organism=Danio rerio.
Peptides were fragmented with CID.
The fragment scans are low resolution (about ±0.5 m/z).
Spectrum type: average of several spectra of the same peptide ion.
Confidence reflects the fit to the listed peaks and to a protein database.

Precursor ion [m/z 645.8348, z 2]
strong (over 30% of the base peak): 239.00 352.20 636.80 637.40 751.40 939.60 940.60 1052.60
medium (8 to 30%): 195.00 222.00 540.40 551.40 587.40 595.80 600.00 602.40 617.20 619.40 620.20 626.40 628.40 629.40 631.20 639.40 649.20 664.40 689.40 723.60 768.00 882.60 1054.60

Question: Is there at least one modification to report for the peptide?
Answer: Negative.

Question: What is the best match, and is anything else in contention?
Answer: THIGMSIQTFR (confidence 99%)

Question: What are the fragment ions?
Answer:
  239.00 b2
  352.20 b3
  540.40 b5
  551.40 y4
  595.80 y10++
  636.80 prec-H2O++
  664.40 y5
  751.40 y6
  882.60 y7
  939.60 y8
  940.60 y8 isotope
  1052.60 y9